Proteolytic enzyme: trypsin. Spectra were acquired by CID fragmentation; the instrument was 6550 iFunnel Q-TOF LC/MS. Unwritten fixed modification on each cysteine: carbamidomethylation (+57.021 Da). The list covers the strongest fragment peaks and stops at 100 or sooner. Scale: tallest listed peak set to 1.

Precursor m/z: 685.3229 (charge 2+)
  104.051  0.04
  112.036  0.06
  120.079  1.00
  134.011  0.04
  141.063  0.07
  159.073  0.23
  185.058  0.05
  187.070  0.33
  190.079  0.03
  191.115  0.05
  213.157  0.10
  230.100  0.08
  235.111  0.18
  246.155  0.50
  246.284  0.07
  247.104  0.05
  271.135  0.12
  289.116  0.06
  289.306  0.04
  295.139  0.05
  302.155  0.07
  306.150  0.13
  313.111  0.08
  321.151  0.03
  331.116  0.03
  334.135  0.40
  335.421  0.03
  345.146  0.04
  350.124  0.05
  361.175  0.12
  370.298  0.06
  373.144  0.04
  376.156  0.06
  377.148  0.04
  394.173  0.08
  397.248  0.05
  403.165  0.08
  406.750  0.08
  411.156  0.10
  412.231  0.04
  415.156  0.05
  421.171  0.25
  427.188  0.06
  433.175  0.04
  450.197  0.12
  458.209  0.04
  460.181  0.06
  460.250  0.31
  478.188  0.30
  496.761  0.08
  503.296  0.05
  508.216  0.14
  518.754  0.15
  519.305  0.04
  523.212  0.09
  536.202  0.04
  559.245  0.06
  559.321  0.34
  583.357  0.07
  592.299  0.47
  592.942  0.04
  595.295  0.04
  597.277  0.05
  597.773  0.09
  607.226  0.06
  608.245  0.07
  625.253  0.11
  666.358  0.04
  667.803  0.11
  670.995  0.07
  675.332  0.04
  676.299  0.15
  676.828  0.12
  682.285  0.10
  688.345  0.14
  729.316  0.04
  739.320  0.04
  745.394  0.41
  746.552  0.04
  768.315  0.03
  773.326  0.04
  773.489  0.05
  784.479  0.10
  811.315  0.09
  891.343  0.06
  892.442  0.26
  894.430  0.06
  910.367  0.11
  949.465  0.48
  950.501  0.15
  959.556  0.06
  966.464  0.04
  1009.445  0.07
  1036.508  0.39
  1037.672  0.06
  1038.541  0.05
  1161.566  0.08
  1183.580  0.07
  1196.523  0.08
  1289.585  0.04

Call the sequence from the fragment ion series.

The precursor appears at m/z 685.3229 with charge 2+; its neutral mass is 1368.631 Da.

y series, C-terminal end first, starting from the mass of water plus a proton (19.018):
y2 246.155: +227.137 = tentatively A + R, or L/I + N, or Q + V, order unknown
y4 460.250: +214.095 = tentatively D + V, order unknown
y5 559.321: +99.071 = V
y(n) 745.394: +186.073 = tentatively W, or A + D, or E + G, order unknown
y(n) 949.465: +204.071 = tentatively F + G, or G + M(+15.99), order unknown
y(n) 1036.508: +87.043 = S
y(n) 1183.580: +147.072 = F
Remaining mass between the last y ion and MH+: 186.06 = tentatively A + D, or E + G, order unknown

The b ions, taken from the N-terminus, build up from a proton (1.007):
b(n) 187.070: +186.063 = tentatively W, or A + D, or E + G, order unknown
b(n) 334.135: +147.065 = F
b(n) 421.171: +87.036 = S
b(n) 478.188: +57.017 = G
b(n) 625.253: +147.065 = F
b(n) 682.285: +57.032 = G
b(n) 811.315: +129.030 = E
b(n) 1009.445: +198.130 = maybe V + V
Mass difference, last b ion to MH+ minus H2O: 342.18 = tentatively R + W, order unknown

Given the precursor mass, the b ion at 1009.445 and the y ion at 460.250 break bonds that are 99.05 apart: V
Given the precursor mass, the b ion at 1009.445 and the y ion at 246.155 break bonds that are 115.05 apart: D

Reading, N- to C-terminus: (186.063 Da)FSGFGEVVD(227.137 Da) (unresolved stretches are given as masses).

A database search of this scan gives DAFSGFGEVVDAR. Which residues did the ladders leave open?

186.063: DA, 186.064 by calculation
227.137: AR, 227.138 by calculation
The peptide's calculated mass is 1368.631 Da.

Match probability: 0.99
Annotation:
| m/z | ion |
|---|---|
| 120.079 | Imm-F |
| 187.070 | b2+ |
| 246.155 | y2+ |
| 306.150 | a3+ |
| 334.135 | b3+ |
| 403.165 | b4-H2O+ |
| 421.171 | b4+ |
| 450.197 | a5+ |
| 460.181 | b5-H2O+ |
| 460.250 | y4+ |
| 478.188 | b5+ |
| 518.754 | y10++ |
| 559.321 | y5+ |
| 592.299 | y11++ |
| 625.253 | b6+ |
| 682.285 | b7+ |
| 745.394 | y7+ |
| 811.315 | b8+ |
| 892.442 | y8+ |
| 949.465 | y9+ |
| 1009.445 | b10+ |
| 1036.508 | y10+ |
| 1183.580 | y11+ |